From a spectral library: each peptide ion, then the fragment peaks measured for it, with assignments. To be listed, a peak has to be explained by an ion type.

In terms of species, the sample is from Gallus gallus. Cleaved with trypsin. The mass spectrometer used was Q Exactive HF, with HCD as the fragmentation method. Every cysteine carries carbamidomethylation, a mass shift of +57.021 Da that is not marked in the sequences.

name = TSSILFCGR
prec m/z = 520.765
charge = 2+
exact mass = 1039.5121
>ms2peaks
1. 120.081  100 [immonium F]
2. 158.092  7 [y_1-NH3+]
3. 161.092  38 [a_2+]
4. 171.077  18 [b_2-H2O+]
5. 175.119  40 [y_1+]
6. 189.087  21 [b_2+]
7. 232.141  7 [y_2+]
8. 258.109  34 [b_3-H2O+]
9. 375.145  10 [y_3-NH3+]
10. 392.171  16 [y_3+]
11. 539.238  58 [y_4+]
12. 652.325  89 [y_5+]
13. 765.410  24 [y_6+]
14. 852.442  48 [y_7+]
15. 939.472  8 [y_8+]
Confidence: very strong

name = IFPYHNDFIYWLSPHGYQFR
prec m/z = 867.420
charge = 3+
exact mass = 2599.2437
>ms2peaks
1. 120.081  100 [immonium F]
2. 136.076  86 [immonium Y]
3. 159.092  94 [immonium W]
4. 175.119  41 [y_1+]
5. 233.164  35 [a_2+]
6. 261.158  23 [b_2+]
7. 404.201  15 [y_6++]
8. 670.333  32 [y_5+]
9. 807.391  17 [y_6+]
10. 887.406  22 [b_7+]
11. 904.443  70 [y_7+]
12. 991.476  55 [y_8+]
13. 1034.474  13 [b_8+]
14. 1104.560  28 [y_9+]
15. 1147.563  14 [b_9+]
16. 1453.708  14 [y_11+]
17. 1454.708  17 [y_11+ 13C]
Confidence: very strong

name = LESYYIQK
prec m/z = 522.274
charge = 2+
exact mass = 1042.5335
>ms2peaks
1. 129.102  50 [y_1-H2O+]
2. 130.086  21 [y_1-NH3+]
3. 136.076  75 [immonium Y]
4. 147.113  35 [y_1+]
5. 215.139  100 [a_2+]
6. 243.134  35 [b_2+]
7. 257.162  22 [y_2-H2O+]
8. 258.144  34 [y_2-NH3+]
9. 275.172  29 [y_2+]
10. 388.256  20 [y_3+]
11. 414.167  39 [int(SYY)]
12. 551.324  16 [y_4+]
13. 714.384  9 [y_5+]
14. 930.461  18 [y_7+]
Confidence: very strong

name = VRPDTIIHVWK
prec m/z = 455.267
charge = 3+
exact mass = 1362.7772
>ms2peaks
1. 120.081  100 [b_2-NH3++]
2. 129.102  72 [y_1-H2O+]
3. 130.086  57 [y_1-NH3+]
4. 147.113  91 [y_1+]
5. 159.092  9 [immonium W]
6. 239.151  11 [b_2-NH3+]
7. 333.190  11 [y_2+]
8. 350.219  8 [int(IHV)]
9. 423.217  5 [int(HVW)]
10. 432.254  7 [y_3+]
11. 468.256  16 [b_4+]
12. 551.293  5 [b_5-H2O+]
13. 569.308  32 [b_5+]
14. 682.395  16 [b_6+]
15. 795.478  10 [b_7+]
Confidence: very strong